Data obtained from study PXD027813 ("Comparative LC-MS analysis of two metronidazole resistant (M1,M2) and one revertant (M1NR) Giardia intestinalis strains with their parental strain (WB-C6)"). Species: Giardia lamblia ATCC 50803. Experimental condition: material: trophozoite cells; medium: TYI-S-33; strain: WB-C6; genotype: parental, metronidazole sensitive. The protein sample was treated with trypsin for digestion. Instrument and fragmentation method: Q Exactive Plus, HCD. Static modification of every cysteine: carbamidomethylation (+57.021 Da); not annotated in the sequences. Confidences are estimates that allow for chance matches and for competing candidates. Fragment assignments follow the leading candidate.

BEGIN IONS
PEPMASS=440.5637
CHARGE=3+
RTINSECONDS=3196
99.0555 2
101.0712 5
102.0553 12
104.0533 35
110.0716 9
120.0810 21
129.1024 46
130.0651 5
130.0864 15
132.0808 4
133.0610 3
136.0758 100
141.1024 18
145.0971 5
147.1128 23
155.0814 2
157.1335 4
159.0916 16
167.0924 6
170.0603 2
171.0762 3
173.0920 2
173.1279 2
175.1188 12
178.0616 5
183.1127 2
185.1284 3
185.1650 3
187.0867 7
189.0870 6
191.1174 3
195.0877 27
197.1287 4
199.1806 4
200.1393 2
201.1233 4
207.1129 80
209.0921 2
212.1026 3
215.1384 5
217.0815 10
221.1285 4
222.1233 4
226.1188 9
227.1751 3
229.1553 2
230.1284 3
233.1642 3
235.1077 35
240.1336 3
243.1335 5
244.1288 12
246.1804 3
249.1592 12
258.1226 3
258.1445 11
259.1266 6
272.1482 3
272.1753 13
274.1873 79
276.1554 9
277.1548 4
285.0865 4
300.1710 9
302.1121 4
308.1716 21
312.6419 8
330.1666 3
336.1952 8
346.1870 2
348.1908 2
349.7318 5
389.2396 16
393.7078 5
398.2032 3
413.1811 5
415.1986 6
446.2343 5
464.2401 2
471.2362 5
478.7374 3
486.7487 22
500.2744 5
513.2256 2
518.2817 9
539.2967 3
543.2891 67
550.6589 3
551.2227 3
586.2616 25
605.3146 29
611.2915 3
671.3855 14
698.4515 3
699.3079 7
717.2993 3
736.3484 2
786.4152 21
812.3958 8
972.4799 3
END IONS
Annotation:
- y1, 175.1188
- y2, 274.1873
- y4, 446.2343
- y5, 543.2891
- y5^2, 272.1482
- y6, 671.3855
- y6^2, 336.1952
- y7, 786.4152
- y7^2, 393.7078
- y8^2, 486.7487
- b2, 235.1077
- b3, 348.1908
- a2, 207.1129
- internal PG, 155.0814
- internal DK, 244.1288
- internal YL-CO, 249.1592
- internal LW-CO, 272.1753
- internal YL, 277.1548
- internal LW, 300.1710
- internal WD, 302.1121
- internal DKPG, 398.2032
- internal LWD, 415.1986
- Y immonium, 136.0758
- W immonium, 159.0916
Proposed peptides:
1) AYLWDKPGDVR (confidence 99%)
Chemical formula: C61H90N16O17
Theoretical neutral mass: 1318.6670 Da
Precursor mass error: +1.7 ppm
Share of listed intensity explained: 49%
Termini: one end was not made by the enzyme